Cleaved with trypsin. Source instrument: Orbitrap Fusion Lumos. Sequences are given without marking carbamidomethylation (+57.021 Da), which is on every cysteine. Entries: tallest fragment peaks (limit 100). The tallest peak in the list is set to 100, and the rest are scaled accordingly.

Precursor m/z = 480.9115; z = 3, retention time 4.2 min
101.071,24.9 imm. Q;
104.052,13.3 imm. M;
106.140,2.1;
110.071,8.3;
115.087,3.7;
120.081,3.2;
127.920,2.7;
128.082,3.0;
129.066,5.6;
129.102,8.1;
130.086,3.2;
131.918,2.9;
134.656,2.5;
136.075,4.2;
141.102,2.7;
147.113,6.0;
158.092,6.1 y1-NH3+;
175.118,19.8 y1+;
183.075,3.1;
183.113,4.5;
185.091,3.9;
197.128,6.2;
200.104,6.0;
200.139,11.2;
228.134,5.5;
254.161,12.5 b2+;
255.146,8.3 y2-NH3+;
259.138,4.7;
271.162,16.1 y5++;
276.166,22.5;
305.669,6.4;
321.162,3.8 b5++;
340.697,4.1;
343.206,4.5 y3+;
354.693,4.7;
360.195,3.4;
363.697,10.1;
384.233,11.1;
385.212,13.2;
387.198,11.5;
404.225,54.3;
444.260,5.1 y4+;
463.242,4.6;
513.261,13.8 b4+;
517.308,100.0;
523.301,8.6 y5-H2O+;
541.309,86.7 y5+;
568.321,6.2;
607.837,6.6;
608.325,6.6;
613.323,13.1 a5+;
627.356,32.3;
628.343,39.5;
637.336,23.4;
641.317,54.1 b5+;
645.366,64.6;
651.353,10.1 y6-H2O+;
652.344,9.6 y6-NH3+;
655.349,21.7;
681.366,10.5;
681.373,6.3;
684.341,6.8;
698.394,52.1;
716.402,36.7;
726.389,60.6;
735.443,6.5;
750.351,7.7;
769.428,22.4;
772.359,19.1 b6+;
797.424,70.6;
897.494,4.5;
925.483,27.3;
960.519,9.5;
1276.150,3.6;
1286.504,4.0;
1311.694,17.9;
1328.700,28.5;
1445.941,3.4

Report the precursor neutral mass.
Neutral mass = 3 × (m/z − 1.00728) = 1439.713 Da.

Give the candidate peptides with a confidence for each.
RPMQQMQPTAPR (confidence 0.99)

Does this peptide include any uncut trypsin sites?
Count: 0.